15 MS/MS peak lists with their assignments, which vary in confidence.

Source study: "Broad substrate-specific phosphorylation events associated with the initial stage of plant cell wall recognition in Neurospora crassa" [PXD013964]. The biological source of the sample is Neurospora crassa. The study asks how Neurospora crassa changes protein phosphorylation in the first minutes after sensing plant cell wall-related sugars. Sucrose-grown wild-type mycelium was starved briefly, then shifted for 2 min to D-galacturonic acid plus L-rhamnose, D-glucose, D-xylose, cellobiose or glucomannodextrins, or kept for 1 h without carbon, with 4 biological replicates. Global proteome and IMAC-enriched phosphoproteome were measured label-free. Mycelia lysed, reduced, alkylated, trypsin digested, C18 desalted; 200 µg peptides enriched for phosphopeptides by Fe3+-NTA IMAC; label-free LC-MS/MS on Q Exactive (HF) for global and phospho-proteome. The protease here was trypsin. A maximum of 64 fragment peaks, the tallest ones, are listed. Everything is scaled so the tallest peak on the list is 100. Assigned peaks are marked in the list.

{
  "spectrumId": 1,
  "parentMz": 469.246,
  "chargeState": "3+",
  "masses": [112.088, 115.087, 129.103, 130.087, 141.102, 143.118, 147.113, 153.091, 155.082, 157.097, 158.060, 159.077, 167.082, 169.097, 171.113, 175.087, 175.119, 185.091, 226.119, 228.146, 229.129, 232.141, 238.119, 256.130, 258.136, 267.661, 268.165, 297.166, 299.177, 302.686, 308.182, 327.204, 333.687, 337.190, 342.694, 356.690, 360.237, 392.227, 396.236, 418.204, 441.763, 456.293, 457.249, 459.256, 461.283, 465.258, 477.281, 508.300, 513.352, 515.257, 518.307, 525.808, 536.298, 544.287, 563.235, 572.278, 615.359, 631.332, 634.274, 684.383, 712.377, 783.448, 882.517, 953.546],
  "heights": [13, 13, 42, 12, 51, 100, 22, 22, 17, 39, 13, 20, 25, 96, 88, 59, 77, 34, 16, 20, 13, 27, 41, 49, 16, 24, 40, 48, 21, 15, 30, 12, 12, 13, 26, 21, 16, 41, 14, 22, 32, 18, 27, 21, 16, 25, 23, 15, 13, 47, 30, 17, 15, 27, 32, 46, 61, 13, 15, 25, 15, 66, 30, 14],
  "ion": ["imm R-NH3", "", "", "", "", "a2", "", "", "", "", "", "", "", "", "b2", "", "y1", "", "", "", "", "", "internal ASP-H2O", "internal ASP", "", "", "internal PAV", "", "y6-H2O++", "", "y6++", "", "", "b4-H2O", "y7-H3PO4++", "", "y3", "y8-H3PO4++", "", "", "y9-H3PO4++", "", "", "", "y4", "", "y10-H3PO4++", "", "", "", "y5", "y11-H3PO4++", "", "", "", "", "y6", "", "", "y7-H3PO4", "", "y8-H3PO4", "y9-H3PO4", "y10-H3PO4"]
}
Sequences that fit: {"VASPAVVS[Phospho]PGTGKR": 0.99}
Mods: phosphorylation on S8; Explained intensity: 45%; Bond coverage: 6 of 13

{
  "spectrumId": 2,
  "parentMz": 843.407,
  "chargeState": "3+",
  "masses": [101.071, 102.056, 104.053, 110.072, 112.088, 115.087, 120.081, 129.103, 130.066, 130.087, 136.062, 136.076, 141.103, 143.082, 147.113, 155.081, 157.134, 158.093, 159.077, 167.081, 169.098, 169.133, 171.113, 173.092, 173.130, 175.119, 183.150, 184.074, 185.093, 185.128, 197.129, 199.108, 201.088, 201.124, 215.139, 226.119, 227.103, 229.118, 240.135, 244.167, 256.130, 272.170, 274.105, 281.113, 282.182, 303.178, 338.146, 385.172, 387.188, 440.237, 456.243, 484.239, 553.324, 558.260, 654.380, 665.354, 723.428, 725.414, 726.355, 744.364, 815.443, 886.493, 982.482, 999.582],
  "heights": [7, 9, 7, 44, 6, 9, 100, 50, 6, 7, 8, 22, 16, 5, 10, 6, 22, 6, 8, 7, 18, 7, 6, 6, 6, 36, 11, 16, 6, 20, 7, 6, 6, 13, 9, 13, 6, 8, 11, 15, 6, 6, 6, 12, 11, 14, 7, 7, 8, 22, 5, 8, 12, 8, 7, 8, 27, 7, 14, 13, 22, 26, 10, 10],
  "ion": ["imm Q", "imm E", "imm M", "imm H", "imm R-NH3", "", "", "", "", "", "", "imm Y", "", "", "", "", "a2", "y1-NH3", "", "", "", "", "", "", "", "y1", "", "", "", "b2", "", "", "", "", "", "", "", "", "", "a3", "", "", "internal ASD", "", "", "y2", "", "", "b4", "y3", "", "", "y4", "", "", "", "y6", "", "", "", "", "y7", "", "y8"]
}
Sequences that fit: {"IASDLSVIES[Phospho]SAEM[Oxidation]LYGLIHQR": 0.35, "IASDLSVIESS[Phospho]AEM[Oxidation]LYGLIHQR": 0.30, "IASDLS[Phospho]VIESSAEM[Oxidation]LYGLIHQR": 0.25}
Too few site-determining ions to place the modification firmly.

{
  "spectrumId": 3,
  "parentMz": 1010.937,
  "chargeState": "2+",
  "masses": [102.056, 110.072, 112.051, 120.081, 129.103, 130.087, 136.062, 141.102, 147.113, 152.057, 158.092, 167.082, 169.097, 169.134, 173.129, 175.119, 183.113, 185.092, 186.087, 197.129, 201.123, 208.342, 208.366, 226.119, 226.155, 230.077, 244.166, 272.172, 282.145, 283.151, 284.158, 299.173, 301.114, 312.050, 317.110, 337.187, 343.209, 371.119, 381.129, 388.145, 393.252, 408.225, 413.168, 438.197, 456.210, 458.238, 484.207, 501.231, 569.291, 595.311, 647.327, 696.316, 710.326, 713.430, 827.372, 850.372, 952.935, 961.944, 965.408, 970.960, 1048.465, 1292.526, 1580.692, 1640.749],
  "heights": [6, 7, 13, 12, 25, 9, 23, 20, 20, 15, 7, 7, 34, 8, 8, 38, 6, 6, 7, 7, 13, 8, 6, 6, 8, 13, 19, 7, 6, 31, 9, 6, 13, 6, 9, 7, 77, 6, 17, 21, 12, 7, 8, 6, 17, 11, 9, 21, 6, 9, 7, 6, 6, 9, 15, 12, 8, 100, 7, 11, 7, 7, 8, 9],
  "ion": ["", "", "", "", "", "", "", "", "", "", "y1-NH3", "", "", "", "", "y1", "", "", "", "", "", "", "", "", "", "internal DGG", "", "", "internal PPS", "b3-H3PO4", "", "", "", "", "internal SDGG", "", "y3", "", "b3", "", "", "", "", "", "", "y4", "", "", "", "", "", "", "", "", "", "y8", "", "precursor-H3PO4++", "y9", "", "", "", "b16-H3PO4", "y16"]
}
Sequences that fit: {"GRS[Phospho]PPSPLPSDGGYDDPAR": 0.90}
Mods: phosphorylation on S3; Explained intensity: 39%; Bond coverage: 6 of 18; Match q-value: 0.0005

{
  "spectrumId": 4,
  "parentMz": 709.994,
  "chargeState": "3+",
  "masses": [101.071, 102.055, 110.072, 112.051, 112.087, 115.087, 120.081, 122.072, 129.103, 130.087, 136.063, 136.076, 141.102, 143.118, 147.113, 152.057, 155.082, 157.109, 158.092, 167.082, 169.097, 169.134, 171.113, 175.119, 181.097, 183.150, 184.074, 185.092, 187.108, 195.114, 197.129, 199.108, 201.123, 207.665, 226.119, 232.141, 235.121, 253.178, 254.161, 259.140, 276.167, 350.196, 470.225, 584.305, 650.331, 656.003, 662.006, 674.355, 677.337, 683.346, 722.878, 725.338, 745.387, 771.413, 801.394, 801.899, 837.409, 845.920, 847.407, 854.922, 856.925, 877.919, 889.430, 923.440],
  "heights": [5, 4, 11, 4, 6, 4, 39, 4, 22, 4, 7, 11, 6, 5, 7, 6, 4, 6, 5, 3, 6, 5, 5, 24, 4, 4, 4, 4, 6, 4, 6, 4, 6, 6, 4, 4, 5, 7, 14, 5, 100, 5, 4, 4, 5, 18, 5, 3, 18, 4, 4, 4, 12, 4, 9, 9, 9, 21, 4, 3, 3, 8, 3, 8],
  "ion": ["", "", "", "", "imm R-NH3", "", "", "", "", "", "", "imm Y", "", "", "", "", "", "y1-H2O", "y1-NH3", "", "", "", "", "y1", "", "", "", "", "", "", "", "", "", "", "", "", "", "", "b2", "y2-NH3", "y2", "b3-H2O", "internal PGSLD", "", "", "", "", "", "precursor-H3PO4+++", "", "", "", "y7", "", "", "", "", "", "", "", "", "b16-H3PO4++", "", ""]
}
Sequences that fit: {"RPNSRPTS[Phospho]PM[Oxidation]YPGSLDTR": 0.40, "RPNS[Phospho]RPTSPM[Oxidation]YPGSLDTR": 0.10, "RPNSRPT[Phospho]SPM[Oxidation]YPGSLDTR": 0.05}
Too few site-determining ions to place the modification firmly.

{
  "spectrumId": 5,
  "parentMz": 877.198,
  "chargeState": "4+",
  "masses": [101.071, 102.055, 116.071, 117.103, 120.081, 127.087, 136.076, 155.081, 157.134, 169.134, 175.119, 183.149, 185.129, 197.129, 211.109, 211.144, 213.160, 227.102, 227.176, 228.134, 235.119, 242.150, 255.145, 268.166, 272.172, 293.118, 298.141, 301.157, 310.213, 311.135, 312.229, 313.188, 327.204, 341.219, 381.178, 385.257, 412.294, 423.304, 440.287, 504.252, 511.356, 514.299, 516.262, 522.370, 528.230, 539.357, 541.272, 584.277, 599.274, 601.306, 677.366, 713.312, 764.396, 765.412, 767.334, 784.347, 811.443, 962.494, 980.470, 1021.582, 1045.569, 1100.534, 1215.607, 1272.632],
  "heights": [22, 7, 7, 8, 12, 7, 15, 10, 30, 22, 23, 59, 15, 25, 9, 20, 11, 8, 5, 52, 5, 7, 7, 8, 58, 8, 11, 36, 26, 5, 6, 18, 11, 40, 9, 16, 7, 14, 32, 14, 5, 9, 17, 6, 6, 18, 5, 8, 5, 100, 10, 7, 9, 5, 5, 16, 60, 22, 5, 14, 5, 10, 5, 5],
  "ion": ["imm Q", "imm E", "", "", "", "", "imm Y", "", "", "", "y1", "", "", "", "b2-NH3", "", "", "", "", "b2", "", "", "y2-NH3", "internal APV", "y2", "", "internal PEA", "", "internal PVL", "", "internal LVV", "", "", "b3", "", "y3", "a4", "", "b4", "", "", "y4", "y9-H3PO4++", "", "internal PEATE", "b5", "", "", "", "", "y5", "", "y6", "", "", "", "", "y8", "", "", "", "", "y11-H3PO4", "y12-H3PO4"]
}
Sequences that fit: {"VQLVVPEATEANAPVLLVYEGPSS[Phospho]PTSYEIPR": 0.80}

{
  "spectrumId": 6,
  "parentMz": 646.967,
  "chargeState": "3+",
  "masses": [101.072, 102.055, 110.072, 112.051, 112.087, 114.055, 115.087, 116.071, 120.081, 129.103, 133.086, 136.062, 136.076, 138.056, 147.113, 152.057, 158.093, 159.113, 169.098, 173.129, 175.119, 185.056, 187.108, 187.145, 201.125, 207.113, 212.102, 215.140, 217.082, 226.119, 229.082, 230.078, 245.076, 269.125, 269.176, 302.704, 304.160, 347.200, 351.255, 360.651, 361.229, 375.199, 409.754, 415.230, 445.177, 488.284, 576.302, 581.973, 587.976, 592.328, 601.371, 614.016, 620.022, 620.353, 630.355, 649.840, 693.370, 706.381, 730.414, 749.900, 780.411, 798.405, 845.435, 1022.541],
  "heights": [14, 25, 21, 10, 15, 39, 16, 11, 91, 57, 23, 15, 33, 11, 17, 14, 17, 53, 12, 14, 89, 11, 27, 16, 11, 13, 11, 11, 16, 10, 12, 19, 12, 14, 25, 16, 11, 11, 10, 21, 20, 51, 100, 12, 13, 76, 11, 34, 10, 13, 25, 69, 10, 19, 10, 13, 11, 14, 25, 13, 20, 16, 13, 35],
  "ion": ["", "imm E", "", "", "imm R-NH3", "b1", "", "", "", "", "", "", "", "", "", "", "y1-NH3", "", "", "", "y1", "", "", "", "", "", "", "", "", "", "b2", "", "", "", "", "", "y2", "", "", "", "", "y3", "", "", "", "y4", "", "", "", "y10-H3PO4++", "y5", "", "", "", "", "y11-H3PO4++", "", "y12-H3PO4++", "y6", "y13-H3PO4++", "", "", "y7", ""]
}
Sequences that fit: {"[Acetyl]-ADNSLDRS[Phospho]LDEILAER": 0.99}
Mods: acetylation on the N-terminus and phosphorylation on S8; Explained intensity: 30%; Bond coverage: 9 of 15; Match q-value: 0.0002

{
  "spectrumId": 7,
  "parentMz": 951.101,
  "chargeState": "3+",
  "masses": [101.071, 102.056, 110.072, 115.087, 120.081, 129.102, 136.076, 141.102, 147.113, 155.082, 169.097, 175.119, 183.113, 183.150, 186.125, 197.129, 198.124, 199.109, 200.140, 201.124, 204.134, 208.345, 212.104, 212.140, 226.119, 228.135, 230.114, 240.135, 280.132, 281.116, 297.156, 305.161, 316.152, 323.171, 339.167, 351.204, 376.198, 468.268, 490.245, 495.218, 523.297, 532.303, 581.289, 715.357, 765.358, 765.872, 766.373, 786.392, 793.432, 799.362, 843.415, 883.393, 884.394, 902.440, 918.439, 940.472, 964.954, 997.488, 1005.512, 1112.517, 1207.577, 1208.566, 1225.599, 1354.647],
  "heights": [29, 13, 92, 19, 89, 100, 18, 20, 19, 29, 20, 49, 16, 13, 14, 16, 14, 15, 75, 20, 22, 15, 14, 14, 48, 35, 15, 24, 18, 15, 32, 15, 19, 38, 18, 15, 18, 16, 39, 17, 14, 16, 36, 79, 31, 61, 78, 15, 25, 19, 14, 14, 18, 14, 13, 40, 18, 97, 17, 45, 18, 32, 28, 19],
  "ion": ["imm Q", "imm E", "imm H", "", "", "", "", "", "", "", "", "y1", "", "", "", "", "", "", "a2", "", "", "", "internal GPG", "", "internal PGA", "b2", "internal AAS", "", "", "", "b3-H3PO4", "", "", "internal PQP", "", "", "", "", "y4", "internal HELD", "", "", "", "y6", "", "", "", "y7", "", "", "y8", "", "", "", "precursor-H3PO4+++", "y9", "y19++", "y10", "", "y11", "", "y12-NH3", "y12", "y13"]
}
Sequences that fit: {"NIS[Phospho]DTQLAHAASAHELDGPGAPQPSMR": 0.65, "NISDT[Phospho]QLAHAASAHELDGPGAPQPSMR": 0.25}
Too few site-determining ions to place the modification firmly.

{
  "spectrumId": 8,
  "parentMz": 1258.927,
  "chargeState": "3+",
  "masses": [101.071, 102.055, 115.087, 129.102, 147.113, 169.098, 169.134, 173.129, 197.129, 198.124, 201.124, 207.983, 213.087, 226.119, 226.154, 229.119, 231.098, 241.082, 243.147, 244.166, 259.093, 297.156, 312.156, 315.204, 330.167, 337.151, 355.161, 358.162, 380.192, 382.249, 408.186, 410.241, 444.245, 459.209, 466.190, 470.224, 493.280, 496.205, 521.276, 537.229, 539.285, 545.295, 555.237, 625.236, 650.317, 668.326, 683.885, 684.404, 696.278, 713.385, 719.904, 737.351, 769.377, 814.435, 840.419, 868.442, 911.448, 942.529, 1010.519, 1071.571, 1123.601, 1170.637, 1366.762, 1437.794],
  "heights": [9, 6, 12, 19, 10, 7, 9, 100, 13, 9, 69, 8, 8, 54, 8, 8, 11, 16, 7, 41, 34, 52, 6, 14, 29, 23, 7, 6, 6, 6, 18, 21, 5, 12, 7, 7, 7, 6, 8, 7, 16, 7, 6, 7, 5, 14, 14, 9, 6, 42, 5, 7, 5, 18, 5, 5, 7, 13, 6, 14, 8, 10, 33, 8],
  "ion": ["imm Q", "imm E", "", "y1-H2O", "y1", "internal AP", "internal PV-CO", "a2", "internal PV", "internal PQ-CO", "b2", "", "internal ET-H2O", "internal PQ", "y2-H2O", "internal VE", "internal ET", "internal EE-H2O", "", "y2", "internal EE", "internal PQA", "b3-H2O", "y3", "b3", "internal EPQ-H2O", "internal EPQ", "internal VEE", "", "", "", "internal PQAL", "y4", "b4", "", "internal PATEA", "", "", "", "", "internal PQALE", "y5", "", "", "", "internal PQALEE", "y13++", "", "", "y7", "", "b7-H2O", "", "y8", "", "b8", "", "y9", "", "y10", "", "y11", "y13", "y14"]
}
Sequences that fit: {"TVEEPQALEETAAVETS[Phospho]DVEEAPVVEKTPATEAPK": 0.40, "TVEEPQALEET[Phospho]AAVETSDVEEAPVVEKTPATEAPK": 0.30, "TVEEPQALEETAAVET[Phospho]SDVEEAPVVEKTPATEAPK": 0.20}
Too few site-determining ions to place the modification firmly.

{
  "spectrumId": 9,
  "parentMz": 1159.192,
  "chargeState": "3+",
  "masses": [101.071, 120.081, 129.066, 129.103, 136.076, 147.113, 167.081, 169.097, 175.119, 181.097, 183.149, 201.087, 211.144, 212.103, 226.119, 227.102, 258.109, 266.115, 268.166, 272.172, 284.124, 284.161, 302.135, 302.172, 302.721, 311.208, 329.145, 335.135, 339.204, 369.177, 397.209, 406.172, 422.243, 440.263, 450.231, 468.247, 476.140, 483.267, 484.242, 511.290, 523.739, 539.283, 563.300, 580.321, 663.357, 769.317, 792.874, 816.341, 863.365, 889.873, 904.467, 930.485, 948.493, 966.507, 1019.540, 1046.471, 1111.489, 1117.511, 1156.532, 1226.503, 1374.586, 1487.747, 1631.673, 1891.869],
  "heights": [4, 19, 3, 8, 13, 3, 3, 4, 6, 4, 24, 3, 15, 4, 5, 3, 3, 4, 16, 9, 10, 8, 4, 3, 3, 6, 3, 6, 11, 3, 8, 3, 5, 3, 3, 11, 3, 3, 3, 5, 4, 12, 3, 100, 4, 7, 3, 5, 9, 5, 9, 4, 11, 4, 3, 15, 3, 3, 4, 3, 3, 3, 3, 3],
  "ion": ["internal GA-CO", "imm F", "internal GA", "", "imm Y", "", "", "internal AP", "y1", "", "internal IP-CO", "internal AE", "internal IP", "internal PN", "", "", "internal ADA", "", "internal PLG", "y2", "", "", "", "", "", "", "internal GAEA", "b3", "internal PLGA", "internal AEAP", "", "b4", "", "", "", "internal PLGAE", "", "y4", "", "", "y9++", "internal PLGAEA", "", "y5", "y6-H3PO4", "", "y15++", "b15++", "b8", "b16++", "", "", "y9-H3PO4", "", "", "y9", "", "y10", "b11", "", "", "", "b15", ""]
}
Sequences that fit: {"YGNADADRPPVNMDDFIPLGAEAPSTT[Phospho]PPNPR": 0.65, "YGNADADRPPVNMDDFIPLGAEAPS[Phospho]TTPPNPR": 0.20, "YGNADADRPPVNMDDFIPLGAEAPST[Phospho]TPPNPR": 0.05}
Too few site-determining ions to place the modification firmly.

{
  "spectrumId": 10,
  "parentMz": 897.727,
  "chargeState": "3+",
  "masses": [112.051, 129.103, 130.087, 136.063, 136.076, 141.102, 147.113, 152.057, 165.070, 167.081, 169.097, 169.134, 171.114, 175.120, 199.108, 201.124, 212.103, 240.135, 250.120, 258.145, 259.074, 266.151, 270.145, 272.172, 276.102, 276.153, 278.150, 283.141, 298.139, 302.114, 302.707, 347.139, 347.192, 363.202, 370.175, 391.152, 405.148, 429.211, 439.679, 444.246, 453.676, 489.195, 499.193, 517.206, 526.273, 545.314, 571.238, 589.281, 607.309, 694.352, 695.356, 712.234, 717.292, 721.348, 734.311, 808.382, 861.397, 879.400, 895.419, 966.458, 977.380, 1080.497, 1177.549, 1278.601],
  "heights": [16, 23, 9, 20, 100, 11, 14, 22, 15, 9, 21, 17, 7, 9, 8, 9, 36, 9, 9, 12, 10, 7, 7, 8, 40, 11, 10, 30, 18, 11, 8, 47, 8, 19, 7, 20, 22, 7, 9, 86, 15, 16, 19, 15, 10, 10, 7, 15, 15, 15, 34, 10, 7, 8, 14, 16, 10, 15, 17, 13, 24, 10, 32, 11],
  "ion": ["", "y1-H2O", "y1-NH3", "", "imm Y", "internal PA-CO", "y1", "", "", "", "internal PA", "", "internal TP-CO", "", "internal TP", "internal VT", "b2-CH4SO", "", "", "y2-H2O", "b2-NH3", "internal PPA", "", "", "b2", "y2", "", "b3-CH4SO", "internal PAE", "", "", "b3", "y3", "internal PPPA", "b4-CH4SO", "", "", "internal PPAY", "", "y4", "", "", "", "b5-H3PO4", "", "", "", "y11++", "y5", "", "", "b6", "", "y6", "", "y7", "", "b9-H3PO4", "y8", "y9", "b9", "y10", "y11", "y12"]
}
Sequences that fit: {"M[Oxidation]QAST[Phospho]PPPAYSSVTPNASSNYPAEK": 0.75, "M[Oxidation]QAS[Phospho]TPPPAYSSVTPNASSNYPAEK": 0.25}
Too few site-determining ions to place the modification firmly.

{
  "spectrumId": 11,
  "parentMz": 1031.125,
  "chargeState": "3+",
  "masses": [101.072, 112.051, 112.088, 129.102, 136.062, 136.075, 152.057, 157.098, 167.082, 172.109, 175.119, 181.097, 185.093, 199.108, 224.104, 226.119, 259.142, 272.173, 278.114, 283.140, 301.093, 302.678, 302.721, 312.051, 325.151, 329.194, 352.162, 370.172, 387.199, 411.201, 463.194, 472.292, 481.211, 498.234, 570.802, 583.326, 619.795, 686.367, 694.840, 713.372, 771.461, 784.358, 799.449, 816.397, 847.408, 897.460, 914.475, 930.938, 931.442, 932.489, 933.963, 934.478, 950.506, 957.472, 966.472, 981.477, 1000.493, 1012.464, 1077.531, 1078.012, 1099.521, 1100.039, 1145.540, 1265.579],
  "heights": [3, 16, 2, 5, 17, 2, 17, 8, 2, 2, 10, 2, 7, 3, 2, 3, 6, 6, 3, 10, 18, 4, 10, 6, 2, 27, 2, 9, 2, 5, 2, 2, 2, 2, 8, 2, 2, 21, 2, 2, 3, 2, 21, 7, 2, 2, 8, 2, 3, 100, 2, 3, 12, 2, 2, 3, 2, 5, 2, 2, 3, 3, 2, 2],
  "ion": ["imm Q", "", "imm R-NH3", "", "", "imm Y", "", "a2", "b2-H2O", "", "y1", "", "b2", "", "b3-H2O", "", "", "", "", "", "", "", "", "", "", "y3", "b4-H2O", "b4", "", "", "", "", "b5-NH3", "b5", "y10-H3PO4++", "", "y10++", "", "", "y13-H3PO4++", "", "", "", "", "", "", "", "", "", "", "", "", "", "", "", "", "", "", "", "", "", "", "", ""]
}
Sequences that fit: {"SPGQQLS[Phospho]PTSPTGYSPTSPQYS[Phospho]PRTPGR": 0.15, "SPGQQLS[Phospho]PTSPTGYSPTSPQYSPRT[Phospho]PGR": 0.15, "SPGQQLSPTSPTGYS[Phospho]PTSPQYS[Phospho]PRTPGR": 0.10, "SPGQQLSPTSPTGYS[Phospho]PTSPQYSPRT[Phospho]PGR": 0.10}
Too few site-determining ions to place the modification firmly.

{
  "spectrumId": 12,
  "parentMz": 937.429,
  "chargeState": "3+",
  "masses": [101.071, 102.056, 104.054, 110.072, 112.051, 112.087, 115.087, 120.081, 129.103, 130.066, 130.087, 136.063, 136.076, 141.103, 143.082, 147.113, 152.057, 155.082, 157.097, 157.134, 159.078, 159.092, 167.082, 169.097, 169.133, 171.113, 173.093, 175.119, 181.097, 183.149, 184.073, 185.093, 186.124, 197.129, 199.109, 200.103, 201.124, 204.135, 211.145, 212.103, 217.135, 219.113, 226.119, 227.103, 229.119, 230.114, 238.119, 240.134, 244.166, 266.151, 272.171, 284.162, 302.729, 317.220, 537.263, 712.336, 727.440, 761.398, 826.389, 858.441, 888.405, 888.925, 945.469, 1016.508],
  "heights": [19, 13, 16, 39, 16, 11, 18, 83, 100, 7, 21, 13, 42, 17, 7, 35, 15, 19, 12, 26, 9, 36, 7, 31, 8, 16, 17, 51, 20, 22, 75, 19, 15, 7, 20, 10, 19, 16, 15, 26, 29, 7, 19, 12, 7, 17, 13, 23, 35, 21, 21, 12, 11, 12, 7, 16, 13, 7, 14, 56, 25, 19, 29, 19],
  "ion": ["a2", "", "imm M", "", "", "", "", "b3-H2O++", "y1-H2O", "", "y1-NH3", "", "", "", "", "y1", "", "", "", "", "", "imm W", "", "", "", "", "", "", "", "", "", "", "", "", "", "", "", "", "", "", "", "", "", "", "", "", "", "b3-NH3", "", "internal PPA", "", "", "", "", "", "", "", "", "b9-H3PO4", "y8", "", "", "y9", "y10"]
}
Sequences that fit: {"AGKMS[Phospho]NPASPTMGAGWGIASPPAMSLDK": 0.45, "AGKMSNPAS[Phospho]PTMGAGWGIASPPAMSLDK": 0.40}
Too few site-determining ions to place the modification firmly.

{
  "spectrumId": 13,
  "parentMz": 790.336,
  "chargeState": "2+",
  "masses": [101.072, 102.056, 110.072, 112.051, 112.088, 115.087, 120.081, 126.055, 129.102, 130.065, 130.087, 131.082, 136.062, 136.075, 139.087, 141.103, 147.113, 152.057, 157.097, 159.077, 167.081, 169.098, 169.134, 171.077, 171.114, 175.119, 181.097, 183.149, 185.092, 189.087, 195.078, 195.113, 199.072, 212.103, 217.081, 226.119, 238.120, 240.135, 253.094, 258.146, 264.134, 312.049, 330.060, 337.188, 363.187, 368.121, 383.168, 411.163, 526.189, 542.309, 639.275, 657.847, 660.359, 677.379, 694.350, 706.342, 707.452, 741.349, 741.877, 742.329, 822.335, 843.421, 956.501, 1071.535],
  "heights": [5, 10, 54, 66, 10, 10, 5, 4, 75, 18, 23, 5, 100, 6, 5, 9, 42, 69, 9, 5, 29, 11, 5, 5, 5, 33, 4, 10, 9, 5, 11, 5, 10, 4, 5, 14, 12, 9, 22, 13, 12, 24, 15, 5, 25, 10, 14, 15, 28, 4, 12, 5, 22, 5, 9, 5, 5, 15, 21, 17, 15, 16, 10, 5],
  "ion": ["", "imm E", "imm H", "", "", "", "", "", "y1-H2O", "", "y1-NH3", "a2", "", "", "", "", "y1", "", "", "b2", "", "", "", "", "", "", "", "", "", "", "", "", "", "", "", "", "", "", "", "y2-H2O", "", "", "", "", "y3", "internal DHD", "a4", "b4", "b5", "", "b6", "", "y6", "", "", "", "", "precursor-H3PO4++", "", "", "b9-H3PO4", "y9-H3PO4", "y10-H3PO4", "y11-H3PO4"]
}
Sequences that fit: {"SADHDLGGS[Phospho]PSLSEK": 0.98}
Mods: phosphorylation on S9; Explained intensity: 39%; Bond coverage: 7 of 14; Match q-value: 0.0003

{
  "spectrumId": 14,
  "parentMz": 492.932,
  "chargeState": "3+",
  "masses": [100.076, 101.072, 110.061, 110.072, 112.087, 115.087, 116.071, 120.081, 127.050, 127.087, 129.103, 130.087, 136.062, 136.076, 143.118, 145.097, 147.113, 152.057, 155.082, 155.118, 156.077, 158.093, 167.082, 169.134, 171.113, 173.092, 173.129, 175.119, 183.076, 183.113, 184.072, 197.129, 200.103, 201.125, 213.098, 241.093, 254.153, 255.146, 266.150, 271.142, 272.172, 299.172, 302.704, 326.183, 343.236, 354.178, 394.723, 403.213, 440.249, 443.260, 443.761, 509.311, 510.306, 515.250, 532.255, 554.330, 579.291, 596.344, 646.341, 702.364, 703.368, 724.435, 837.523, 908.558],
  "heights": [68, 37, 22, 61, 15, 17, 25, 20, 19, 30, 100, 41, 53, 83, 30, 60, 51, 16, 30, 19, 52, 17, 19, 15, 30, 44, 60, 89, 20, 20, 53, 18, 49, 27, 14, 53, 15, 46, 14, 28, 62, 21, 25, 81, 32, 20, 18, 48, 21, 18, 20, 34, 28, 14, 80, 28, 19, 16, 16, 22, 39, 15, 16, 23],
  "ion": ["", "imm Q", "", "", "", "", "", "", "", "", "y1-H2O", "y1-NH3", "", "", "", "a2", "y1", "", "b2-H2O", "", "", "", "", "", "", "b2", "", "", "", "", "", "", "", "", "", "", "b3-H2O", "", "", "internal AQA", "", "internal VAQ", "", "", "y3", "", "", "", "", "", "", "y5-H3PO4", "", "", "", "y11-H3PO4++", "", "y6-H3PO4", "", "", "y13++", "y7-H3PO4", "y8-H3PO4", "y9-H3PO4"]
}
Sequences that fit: {"ATVAQALKSPS[Phospho]PVK": 0.65, "ATVAQALKS[Phospho]PSPVK": 0.35}
Too few site-determining ions to place the modification firmly.

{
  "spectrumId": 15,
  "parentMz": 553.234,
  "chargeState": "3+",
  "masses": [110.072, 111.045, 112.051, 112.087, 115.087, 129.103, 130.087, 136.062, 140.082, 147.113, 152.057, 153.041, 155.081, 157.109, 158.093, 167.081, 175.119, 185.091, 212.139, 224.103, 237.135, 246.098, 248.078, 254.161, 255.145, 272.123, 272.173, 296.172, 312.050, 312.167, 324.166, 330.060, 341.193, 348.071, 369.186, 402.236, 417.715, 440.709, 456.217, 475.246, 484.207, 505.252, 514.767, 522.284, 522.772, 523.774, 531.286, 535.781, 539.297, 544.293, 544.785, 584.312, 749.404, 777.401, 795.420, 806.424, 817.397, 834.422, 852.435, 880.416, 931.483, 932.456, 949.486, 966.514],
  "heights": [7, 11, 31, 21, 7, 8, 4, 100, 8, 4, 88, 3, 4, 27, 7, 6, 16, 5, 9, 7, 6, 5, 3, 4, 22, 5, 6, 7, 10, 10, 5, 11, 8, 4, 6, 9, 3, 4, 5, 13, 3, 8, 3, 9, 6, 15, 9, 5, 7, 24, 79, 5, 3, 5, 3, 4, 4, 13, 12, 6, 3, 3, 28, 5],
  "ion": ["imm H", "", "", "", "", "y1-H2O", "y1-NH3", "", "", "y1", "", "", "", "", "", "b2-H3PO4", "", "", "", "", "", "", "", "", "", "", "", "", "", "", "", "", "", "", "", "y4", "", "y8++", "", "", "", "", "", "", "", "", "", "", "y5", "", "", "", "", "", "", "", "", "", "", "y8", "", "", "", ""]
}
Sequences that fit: {"S[Phospho]PSPGNSAPEDHPSAK": 0.35, "SPSPGNS[Phospho]APEDHPSAK": 0.30, "SPS[Phospho]PGNSAPEDHPSAK": 0.25}
Too few site-determining ions to place the modification firmly.